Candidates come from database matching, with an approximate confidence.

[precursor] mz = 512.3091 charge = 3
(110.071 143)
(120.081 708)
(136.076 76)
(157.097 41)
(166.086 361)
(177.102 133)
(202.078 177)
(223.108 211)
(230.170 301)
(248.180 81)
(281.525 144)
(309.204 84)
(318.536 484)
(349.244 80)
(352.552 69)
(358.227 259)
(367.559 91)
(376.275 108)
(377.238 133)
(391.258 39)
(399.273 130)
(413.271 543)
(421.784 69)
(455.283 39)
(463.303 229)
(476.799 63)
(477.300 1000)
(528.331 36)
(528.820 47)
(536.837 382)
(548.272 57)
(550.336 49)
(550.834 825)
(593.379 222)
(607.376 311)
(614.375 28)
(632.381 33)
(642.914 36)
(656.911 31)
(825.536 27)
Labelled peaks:
m/z 166.086: y1+ +F
m/z 223.108: y2+ +G
m/z 825.536: b3+ +[TMT6plex]-K[TMT6plex]TH
m/z 413.271: b3++
m/z 477.300: b4++ +Q
m/z 550.834: b5++ +F
m/z 607.376: b6++ +L
m/z 656.911: b7++ +V
m/z 157.097: int VG
m/z 110.071: immonium H
m/z 120.081: immonium F
m/z 230.170: whole tag
Best match: [TMT6plex]-K[TMT6plex]THQFLVGF
Assignment confidence: near certain
PTMs: a TMT 6/10/11-plex tag on the N-terminus and a TMT 6/10/11-plex tag on K1 | Monoisotopic mass: 1533.9073 Da | Precursor mass error: -1.2 ppm | Matched intensity: 57% | Cleavage: one end was not made by the enzyme

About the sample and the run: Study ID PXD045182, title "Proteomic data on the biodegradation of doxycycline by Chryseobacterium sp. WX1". Species: Chryseobacterium sp. P567. Experimental condition: strain: WX1; material: cells; time: 24 h; medium: doxycycline degradation medium. The digesting enzyme was trypsin. Data were collected with HCD fragmentation on Orbitrap Exploris 480.